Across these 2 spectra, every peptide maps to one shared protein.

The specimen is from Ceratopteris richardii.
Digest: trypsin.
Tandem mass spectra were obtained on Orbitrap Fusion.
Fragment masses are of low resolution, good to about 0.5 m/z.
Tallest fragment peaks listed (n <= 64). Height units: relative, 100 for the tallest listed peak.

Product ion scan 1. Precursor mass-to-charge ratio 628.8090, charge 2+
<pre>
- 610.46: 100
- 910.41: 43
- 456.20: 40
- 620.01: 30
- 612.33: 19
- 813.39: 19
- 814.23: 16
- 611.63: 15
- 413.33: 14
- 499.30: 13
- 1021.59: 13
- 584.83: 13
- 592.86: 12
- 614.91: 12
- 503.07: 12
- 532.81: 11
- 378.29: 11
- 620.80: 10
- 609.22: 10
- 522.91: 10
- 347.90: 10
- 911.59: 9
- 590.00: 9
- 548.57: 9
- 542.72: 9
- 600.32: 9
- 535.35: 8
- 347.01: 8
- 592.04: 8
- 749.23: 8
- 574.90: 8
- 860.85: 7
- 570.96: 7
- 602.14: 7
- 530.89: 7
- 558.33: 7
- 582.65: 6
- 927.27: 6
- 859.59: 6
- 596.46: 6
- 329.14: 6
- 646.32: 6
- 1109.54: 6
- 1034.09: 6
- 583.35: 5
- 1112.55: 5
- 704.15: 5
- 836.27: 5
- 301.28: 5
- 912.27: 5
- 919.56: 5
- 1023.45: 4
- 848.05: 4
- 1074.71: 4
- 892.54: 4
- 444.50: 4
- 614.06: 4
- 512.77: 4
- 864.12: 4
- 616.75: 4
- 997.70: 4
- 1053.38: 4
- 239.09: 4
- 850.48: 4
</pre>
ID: GSDSPPPQLGSSK (almost certain)
Peak annotations:
  910.41 y9
  456.20 y9^2
  620.01 precursor-H2O^2
  813.39 y8
  499.30 y10^2
  378.29 y4
  911.59 y9+i
  600.32 y12^2
  347.01 b4
  749.23 b8-NH3
  329.14 b4-H2O
  1112.55 y11
  1023.45 b11
  892.54 y9-H2O

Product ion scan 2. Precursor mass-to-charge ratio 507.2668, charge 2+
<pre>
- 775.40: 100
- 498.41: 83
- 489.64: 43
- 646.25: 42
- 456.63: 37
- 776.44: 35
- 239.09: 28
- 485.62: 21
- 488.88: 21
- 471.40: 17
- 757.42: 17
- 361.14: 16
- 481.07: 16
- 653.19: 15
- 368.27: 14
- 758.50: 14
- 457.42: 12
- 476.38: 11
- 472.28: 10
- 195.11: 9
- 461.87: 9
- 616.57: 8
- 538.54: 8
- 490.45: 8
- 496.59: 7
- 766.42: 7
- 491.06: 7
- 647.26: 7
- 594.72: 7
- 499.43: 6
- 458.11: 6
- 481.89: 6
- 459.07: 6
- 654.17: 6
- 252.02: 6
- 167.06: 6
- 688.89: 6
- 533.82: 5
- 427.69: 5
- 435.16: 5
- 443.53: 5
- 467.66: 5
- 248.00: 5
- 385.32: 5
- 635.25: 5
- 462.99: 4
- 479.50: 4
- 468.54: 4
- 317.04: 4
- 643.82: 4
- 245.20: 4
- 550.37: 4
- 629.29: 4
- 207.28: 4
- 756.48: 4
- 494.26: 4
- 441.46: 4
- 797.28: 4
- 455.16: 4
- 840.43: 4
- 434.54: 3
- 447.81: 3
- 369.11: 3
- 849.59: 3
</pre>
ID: THEGLDLTK (almost certain)
Peak annotations:
  775.40 y7
  498.41 precursor-H2O^2
  646.25 y6
  456.63 y8^2
  776.44 y7+i
  239.09 b2
  757.42 y7-H2O
  361.14 y3
  653.19 b6
  368.27 b3
  476.38 y4
  766.42 b7
  647.26 y6+i
  654.17 b6+i
  248.00 y2
  635.25 b6-H2O
  629.29 y6-NH3
  369.11 b3+i

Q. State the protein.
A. Guanosine nucleotide diphosphate dissociation inhibitor (KP509_05G086400, A0A8T2UNJ2).

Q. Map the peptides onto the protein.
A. GSDSPPPQLGSSK (57-69), THEGLDLTK (156-164).

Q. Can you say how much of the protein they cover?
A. Coverage = 22/444 residues = 5%.